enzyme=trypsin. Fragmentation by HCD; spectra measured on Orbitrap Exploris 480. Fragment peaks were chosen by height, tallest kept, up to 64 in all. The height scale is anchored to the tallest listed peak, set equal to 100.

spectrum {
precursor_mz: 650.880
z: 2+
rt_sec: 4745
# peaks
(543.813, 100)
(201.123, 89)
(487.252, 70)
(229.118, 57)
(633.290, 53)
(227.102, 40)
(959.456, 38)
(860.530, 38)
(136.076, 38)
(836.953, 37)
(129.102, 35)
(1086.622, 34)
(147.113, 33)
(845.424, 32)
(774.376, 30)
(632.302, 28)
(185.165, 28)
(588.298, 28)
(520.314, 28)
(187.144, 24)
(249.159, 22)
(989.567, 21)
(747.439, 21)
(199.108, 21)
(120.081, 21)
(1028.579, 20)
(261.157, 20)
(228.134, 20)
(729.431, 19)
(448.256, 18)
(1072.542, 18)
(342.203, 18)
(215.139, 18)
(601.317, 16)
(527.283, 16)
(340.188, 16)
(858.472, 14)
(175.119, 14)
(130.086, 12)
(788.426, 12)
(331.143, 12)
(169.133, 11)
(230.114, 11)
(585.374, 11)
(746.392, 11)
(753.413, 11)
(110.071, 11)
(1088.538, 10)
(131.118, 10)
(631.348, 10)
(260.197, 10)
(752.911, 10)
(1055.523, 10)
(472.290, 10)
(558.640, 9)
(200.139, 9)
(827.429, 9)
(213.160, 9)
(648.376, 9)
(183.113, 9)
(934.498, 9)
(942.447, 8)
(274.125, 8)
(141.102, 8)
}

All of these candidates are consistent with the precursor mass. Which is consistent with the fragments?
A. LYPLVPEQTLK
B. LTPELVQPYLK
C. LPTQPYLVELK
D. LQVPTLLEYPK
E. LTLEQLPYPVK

LTPELVQPYLK, labeled B. Ion matches (b and y): 2 for A, 10 for B, 3 for C, 1 for D and 4 for E.

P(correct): 99%
Peaks accounted for:
| m/z | ion |
|---|---|
| 543.813 | y9^2 |
| 860.530 | y7 |
| 136.076 | immonium Y |
| 129.102 | y1-H2O |
| 1086.622 | y9 |
| 147.113 | y1 |
| 520.314 | y4 |
| 187.144 | a2 |
| 989.567 | y8 |
| 747.439 | y6 |
| 215.139 | b2 |
| 340.188 | PEL internal |
| 130.086 | y1-NH3 |
| 631.348 | y5-NH3 |
| 260.197 | y2 |
| 648.376 | y5 |
Probably co-isolated: DILNAWTPENK (2+, m/z 650.83): b2 229.118, y2 261.157, b3 342.203, y4 487.252, b5 527.283, y5 588.298, y6 774.376, y8 959.456, y9 1072.542